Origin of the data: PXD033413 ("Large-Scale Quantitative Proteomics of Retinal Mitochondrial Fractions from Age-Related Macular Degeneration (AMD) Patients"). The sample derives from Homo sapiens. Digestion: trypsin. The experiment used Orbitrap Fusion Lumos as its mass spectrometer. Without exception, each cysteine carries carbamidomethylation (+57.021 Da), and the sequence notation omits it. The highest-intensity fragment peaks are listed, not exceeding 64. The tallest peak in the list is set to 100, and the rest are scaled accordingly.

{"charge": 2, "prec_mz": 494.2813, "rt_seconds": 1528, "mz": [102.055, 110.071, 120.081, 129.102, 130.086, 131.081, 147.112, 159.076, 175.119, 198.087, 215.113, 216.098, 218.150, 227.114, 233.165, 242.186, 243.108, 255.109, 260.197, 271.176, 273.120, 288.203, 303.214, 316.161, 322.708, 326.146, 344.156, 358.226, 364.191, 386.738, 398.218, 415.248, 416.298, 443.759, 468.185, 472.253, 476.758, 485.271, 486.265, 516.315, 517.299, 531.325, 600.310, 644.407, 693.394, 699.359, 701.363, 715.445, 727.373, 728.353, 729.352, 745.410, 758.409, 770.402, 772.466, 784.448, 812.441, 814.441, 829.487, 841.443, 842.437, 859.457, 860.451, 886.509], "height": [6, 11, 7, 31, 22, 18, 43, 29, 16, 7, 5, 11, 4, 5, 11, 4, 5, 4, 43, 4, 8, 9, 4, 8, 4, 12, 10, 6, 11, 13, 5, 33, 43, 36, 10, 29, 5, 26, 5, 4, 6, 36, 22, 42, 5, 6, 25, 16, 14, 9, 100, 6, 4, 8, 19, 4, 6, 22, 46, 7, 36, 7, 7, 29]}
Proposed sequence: TGGGALDLRK
Conf.: near certain
Other possibilities: none close
Chemical formula: C41H74N14O14
Calculated mass: 986.5509 Da
Mass error: -2.9 ppm
Share of listed intensity explained: 51%
Bonds covered: 9 of 9
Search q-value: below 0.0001
From protein: Retinol-binding protein 3 (RBP3, P10745)
Labelled peaks: y1-H2O = 129.102; y1-NH3 = 130.086; a2 = 131.081; y1 = 147.112; b2 = 159.076; b3-H2O = 198.087; b3 = 216.098; internal-GGGA = 243.108; b4-H2O = 255.109; b4 = 273.120; y2 = 303.214; a5 = 316.161; y5 2+ = 322.708; b5-H2O = 326.146; b5 = 344.156; y6 2+ = 358.226; y7 2+ = 386.738; y8 2+ = 415.248; y3 = 416.298; y9 2+ = 443.759; y4 = 531.325; y5 = 644.407; y6 = 715.445; y7 = 772.466; y8 = 829.487; y9 = 886.509